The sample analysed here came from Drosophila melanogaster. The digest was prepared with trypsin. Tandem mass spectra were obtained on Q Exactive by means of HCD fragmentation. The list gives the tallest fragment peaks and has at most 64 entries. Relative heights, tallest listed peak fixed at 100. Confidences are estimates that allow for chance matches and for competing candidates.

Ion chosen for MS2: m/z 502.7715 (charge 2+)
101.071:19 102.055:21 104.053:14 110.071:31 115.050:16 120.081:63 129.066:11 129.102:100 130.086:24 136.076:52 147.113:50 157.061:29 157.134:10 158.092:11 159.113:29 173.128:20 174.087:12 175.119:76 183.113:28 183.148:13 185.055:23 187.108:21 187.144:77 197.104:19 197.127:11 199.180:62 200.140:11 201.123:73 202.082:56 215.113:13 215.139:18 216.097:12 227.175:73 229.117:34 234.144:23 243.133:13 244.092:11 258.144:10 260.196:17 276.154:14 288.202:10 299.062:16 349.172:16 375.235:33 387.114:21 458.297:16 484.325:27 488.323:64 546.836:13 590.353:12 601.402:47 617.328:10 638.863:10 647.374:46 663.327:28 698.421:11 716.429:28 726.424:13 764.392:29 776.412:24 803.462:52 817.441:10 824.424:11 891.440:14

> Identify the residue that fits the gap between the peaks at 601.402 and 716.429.
The gap equals 115.027 and corresponds to aspartate (D), which has a residue mass of 115.027.

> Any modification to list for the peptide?
No, there is none to report.

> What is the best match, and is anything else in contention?
SNSDILSLR
How sure: 0.99
Alternative assignments: -

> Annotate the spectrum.
y1-17 = 158.092, a2 = 174.087, y1 = 175.119, b2-17 = 185.055, b2 = 202.082, y2 = 288.202, y3 = 375.235, b4-17 = 387.114, y4 = 488.323, y5 = 601.402, y6-18 = 698.421, y6 = 716.429, y7 = 803.462

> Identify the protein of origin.
LD14127p (Polr1E, Q9VE94), residues 358 to 366.